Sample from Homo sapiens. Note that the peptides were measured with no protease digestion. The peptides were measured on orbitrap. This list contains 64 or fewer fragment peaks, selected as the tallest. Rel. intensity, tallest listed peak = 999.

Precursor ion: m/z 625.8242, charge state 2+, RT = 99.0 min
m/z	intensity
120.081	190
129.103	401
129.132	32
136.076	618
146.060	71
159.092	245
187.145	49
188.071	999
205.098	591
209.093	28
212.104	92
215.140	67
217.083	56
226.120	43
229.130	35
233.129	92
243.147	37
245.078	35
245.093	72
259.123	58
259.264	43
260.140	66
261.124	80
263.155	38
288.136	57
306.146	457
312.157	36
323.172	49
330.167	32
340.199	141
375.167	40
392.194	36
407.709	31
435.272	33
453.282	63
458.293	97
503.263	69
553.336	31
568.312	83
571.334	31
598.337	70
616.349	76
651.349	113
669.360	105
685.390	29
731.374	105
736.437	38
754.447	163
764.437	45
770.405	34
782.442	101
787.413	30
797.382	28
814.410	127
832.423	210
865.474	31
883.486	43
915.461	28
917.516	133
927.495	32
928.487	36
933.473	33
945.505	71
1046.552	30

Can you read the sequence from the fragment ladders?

Given a precursor m/z of 625.8242 and a charge of 2+, the neutral mass equals 1249.634 Da.

In the b series, reading runs from the N-terminus and begins at a proton (1.007):
b2 261.124: +260.117 = a gap that may be L/I + M(+15.99), or P + Y (this step gives no order)
b3 375.167: +114.043 = N
b4 503.263: +128.096 = K
b5 616.349: +113.086 = L/I
b6 731.374: +115.025 = D
b7 832.423: +101.049 = T
b8 945.505: +113.082 = L/I
b9 1046.552: +101.047 = T
From the last b ion up to MH+ less water: 186.08 = W

Putting the steps together: <260.117>NKLDTLTW. This is not a full sequence. Read L as L or I.

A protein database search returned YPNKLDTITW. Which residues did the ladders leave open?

260.117 Da is YP, whose residues add up to 260.116.
The whole peptide comes to 1249.634 Da, against 1249.634 measured.

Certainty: 0.99
Peak labels: 136.08 immonium Y, 159.09 immonium W, 187.15 internal TI-CO, 205.10 y1, 212.10 internal PN, 215.14 internal TI, 217.08 internal DT, 233.13 a2, 243.15 internal NK, 261.12 b2, 288.14 y2-H2O, 306.15 y2, 312.16 internal LDT-H2O, 330.17 internal LDT, 340.20 internal PNK, 375.17 b3, 407.71 b7-H2O^2, 453.28 internal PNKL, 503.26 b4, 568.31 internal PNKLD, 598.34 b5-H2O, 616.35 b5, 669.36 internal PNKLDT, 731.37 b6, 814.41 b7-H2O, 832.42 b7, 917.52 a8, 927.50 b8-H2O, 928.49 b8-NH3, 945.51 b8, 1046.55 b9